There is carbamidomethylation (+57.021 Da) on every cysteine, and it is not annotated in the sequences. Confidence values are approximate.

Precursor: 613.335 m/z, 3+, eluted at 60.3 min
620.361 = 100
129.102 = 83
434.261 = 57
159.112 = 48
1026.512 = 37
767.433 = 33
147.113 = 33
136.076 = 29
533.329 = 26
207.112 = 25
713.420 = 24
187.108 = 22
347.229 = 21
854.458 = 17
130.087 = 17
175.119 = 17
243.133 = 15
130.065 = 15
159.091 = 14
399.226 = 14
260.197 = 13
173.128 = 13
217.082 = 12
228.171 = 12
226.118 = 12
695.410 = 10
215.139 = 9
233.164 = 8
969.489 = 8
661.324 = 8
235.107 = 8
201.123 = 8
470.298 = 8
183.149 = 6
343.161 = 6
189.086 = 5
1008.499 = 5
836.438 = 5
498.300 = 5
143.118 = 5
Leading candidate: VKIEVGSVGDSFSVSSLK
Reliability: high
Chemical formula: C81H136N20O28; Share of listed intensity explained: 82%; Bond coverage: 13 of 17; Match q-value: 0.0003; Residues the ladder does not order: V1-K2, I3-E4, V5-S7
Fragment assignments: 129.102 is y1-H2O; 130.087 is y1-NH3; 147.113 is y1; 159.112 is internal SV-CO; 173.128 is internal SL-CO; 187.108 is internal SV; 201.123 is internal SL; 207.112 is internal SF-CO; 215.139 is internal IE-CO; 228.171 is b2; 235.107 is internal SF; 243.133 is internal IE; 260.197 is y2; 347.229 is y3; 399.226 is internal IEVG; 434.261 is y4; 470.298 is b4; 533.329 is y5; 620.361 is y6; 695.410 is b7-H2O; 713.420 is b7; 767.433 is y7; 854.458 is y8; 969.489 is y9; 1008.499 is y10-H2O; 1026.512 is y10

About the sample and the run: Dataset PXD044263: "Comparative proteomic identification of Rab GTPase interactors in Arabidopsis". Material from Arabidopsis thaliana was analysed. Sample conditions: strain: Col-0; material: roots; treatment: naphthyl acetic acid; dose: 5 µM; time: 3 days after treatment (17 days growth); medium: 0.3x Murashige and Skoog, 1% sucrose, liquid; extract: anti-GFP co-immunoprecipitation of crosslinked microsomes. Proteins were subjected to digestion with trypsin. These spectra were measured on Q Exactive.